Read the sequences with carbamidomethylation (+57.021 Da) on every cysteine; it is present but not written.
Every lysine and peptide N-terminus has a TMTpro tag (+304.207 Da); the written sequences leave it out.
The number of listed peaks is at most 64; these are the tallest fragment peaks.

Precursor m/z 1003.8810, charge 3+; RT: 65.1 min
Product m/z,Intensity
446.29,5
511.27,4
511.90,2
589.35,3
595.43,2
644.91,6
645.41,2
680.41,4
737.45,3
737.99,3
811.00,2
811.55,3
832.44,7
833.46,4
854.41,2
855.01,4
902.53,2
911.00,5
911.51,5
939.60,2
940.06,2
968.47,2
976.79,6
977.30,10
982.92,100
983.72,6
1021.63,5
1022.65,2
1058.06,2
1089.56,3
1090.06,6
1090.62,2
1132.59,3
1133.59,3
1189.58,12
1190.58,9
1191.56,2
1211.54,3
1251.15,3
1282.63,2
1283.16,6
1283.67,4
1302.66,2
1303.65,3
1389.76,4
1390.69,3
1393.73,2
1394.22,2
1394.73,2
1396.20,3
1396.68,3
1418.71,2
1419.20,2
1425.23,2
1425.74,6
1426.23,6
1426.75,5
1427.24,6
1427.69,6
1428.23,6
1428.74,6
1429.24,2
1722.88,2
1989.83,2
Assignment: NAVKPAVANM[Oxidation]SLGGGADSALDTAVR
Confidence in the match: 99%
Mods: oxidation on M10
Calculated monoisotopic mass: 3008.6210 Da
Mass error: +0.1 ppm
Bonds covered: 11 of 24
Protein match: Alkaline serine exoprotease A (KY5_5185, A0A291QFG7)
Residues: 246-270
Organism: Streptomyces formicae
Observed mass: 3008.621 Da
Fragment assignments: 446.29 y4, 832.44 y8, 1132.59 y12, 1189.58 y13 +G, 1302.66 y14 +L, 1389.76 y15 +S, 589.35 b3 +NAV, 1021.63 b4 +K, 644.91 b7++ +PAV, 680.41 b8++ +A, 737.45 b9++ +N, 811.00 b10++ +M[Oxidation], 1089.56 b17++, 1282.63 b21++, 833.46 y8 isotope, 1022.65 b4 isotope, 1190.58 y13 isotope, 1390.69 y15 isotope

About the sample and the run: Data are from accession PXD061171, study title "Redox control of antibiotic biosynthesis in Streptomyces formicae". Sample: Streptomyces formicae. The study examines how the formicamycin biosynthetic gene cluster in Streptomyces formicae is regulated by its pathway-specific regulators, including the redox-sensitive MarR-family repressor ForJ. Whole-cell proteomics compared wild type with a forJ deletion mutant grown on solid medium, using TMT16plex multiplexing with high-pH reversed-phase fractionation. Sample conditions: material: whole-cell biomass; medium: SFM agar; time: 5 days growth. The sample was digested using trypsin. The instrument in this experiment was Orbitrap Eclipse; ions were fragmented by CID. Low-resolution MS/MS; allow 0.5 m/z on fragment masses.